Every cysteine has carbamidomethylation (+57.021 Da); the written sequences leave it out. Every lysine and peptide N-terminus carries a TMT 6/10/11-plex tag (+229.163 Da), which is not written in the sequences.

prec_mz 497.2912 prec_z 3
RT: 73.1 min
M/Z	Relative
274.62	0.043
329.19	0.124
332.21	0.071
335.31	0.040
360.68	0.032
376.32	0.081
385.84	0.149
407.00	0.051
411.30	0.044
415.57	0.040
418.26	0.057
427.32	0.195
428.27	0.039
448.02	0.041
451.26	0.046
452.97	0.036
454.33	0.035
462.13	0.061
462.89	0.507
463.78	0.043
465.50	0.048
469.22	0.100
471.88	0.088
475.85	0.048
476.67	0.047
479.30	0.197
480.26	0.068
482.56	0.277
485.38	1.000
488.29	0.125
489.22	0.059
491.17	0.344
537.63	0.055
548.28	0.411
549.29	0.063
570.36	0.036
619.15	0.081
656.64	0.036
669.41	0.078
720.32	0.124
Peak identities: 451.26 = y3, 548.28 = y4, 619.15 = y5, 720.32 = y6, 360.68 = y6^2, 411.30 = y7^2, 570.36 = b3, 669.41 = b4, 385.84 = b5^2, 471.88 = b7^2, 427.32 = b6-H2O^2, 462.89 = b7-H2O^2, 491.17 = p-H2O^3, 549.29 = y4+i
Likeliest peptide: LLNVTTAPEFR
Probability: 99%
Formula: C65[13C]4H113N16[15N]O19 | Calculated monoisotopic mass: 1488.8503 Da | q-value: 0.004 | From protein: Cytochrome b-c1 complex subunit 2, mitochondrial (Uqcrc2, Q9DB77) | Observed mass: 1488.852 Da | Order taken from the database: L1-N3, E9-R11

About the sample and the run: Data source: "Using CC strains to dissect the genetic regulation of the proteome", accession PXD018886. The sample was sourced from Mus musculus. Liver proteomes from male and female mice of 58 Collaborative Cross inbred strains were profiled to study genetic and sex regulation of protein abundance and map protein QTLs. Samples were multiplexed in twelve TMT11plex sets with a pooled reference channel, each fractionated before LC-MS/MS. The sample: material: liver; strain: Collaborative Cross inbred strains (mixed); mixed: 10 Collaborative Cross mice of both sexes plus pooled reference channel. Proteolysis was carried out with trypsin. The measurements used Orbitrap Fusion Lumos as the mass spectrometer and CID for fragmentation. Expect fragment mass errors of up to 0.5 m/z.